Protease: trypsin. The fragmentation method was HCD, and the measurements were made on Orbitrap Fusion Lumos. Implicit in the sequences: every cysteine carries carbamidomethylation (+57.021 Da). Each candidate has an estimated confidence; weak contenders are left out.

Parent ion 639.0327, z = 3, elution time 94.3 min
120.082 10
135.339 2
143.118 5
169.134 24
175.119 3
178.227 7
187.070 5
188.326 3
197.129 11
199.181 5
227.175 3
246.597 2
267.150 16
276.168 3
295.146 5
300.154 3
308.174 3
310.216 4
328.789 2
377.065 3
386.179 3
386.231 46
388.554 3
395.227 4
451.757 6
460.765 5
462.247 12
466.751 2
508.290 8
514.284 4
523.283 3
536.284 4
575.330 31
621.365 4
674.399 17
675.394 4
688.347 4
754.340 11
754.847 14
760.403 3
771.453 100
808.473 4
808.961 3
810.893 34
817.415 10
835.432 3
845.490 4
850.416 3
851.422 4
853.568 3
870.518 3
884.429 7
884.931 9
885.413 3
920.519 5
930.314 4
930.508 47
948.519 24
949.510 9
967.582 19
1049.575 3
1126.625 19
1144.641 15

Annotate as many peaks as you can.
175.119	y1 +R
276.168	y2 +T
462.247	y3 +W
575.330	y4 +I
674.399	y5 +V
771.453	y6 +P
386.231	y6(2+)
870.518	y7 +V
967.582	y8 +P
808.473	y14(2+)
187.070	b2 +EG
300.154	b3 +I
835.432	b8
948.519	b9 +L
523.283	b10(2+) +P
1144.641	b11 +V
395.227	b4-18
760.403	b7-18
817.415	b8-18
930.508	b9-18
514.284	b10-18(2+)
1126.625	b11-18
920.519	a9
169.134	int. PV-28
197.129	int. PV
199.181	int. IL-28
227.175	int. IL
308.174	int. LHG
310.216	int. LPV

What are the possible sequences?
1. EGILDLHGLPVPVIWTR (0.99)

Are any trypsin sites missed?
Missed cleavages: none.